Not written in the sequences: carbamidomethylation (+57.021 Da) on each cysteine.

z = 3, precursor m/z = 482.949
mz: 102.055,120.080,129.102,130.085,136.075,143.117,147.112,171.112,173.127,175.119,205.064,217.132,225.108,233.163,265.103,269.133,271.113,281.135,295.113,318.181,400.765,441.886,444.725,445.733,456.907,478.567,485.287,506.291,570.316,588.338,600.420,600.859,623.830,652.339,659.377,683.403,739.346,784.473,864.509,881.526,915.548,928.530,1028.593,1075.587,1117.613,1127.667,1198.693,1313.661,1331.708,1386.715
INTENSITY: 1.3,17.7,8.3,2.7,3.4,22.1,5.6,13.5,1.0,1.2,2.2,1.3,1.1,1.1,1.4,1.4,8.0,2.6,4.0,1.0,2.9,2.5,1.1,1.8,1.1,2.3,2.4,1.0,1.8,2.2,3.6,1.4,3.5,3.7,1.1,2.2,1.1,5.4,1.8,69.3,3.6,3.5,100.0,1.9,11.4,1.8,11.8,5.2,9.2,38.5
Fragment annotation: 147.11 (y1 +K) | 171.11 (b2 +VA) | 570.32 (b6) | 683.40 (b7 +L) | 129.10 (y1-H2O) | 130.09 (y1-NH3) | 143.12 (a2) | 120.08 (immonium F)
Peptide call: VAQAVTLTVAQAFK, probability 90%
Mods: none
Calculated monoisotopic mass: 1445.8242 Da
Backbone bonds with an ion: 4 of 13
Source protein: Low density lipoprotein receptor adapter protein 1 (Ldlrap1, Q8C142)
Residues: 152-165
Protein's organism: Mus musculus
Neutral mass: 1445.825 Da

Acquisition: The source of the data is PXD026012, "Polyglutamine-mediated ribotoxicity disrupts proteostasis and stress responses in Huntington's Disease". The study covers Homo sapiens and Mus musculus. Recorded for this sample: method: HCD, Orbitrap MS/MS peak list (MaxQuant). Enzyme used for proteolysis: trypsin. Note that fragments of known charge are reported as if singly charged.